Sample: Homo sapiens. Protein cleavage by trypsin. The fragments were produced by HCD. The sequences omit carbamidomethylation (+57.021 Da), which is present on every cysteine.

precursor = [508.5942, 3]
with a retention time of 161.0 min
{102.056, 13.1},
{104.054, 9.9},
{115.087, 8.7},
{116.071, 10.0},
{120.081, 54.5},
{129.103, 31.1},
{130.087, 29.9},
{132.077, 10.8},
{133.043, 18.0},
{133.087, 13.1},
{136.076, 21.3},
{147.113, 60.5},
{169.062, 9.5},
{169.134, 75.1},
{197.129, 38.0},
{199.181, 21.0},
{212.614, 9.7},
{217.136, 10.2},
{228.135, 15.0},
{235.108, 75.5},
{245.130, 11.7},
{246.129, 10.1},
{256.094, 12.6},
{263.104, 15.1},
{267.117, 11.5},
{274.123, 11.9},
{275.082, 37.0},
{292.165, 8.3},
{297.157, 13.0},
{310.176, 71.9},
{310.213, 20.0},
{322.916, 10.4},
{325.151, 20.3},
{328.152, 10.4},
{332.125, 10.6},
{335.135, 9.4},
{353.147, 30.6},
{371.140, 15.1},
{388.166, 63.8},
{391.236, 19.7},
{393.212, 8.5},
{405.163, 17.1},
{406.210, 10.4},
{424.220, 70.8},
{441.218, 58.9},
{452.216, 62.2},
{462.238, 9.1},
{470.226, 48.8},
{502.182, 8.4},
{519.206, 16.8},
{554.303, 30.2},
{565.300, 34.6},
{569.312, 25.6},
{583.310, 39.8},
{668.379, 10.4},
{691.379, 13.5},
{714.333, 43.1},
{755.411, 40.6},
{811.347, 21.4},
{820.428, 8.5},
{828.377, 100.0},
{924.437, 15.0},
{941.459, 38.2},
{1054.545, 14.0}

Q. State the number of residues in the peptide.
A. Peptide length = 13 residues.

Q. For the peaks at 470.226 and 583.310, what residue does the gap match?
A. The observed gap, 113.084, agrees with the residue mass of leucine or isoleucine (L/I), 113.084.

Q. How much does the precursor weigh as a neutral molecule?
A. 1522.761 Da, from (m/z − 1.00728) × 3.

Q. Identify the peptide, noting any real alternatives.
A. {"EGSPVLLNCLMYK": "99%"}

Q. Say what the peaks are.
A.
m/z 147.113: y1
m/z 310.176: y2
m/z 441.218: y3
m/z 554.303: y4
m/z 714.333: y5
m/z 828.377: y6
m/z 941.459: y7
m/z 1054.545: y8
m/z 470.226: b5
m/z 583.310: b6
m/z 129.103: y1-H2O
m/z 130.087: y1-NH3
m/z 292.165: y2-H2O
m/z 811.347: y6-NH3
m/z 924.437: y7-NH3
m/z 169.062: b2-H2O
m/z 256.094: b3-H2O
m/z 353.147: b4-H2O
m/z 452.216: b5-H2O
m/z 565.300: b6-H2O
m/z 102.056: a1
m/z 169.134: int(PV-CO)
m/z 197.129: int(PV)
m/z 217.136: int(LM-CO)
m/z 228.135: int(LN)
m/z 245.130: int(LM)
m/z 246.129: int(CL-CO)
m/z 274.123: int(CL)
m/z 275.082: int(NC)
m/z 310.213: int(PVL)
m/z 388.166: int(LNC)
m/z 405.163: int(CLM)
m/z 519.206: int(NCLM)
m/z 104.054: imm. M
m/z 133.043: imm. C(cam)
m/z 136.076: imm. Y